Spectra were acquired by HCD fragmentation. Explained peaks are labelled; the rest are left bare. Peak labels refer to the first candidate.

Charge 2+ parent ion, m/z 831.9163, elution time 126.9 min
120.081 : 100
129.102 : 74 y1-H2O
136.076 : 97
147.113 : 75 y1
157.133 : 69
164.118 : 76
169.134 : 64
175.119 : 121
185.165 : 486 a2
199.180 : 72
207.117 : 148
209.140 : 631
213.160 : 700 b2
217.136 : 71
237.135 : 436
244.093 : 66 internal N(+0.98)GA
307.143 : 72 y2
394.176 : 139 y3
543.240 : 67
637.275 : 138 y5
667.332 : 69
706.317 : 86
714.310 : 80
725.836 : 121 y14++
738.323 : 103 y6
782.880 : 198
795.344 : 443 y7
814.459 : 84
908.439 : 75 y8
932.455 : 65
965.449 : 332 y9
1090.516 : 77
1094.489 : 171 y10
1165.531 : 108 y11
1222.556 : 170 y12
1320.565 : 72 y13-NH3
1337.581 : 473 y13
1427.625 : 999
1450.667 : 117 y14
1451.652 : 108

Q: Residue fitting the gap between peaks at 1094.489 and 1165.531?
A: The interval measures 71.042 and matches alanine (A), residue mass 71.037.

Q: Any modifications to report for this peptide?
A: Affirmative: deamidation on N4 and carbamidomethylation on C15.

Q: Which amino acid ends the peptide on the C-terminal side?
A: K, that is, lysine.

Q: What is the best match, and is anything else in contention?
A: VLIN(+0.98)GAEGIGTGWSC(+57.02)K - 0.99

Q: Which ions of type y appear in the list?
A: y1, y2, y3, y5, y6, y7, y8, y9, y10, y11, y12, y13 and y14.

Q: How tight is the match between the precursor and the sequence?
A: The m/z calculates to 831.9114, so the error is +5.9 ppm.

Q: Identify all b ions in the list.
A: b2.

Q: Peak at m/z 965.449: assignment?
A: That's y9 at m/z 965.449, in other words the last 9 residues (GIGTGWSCK), charge 1+.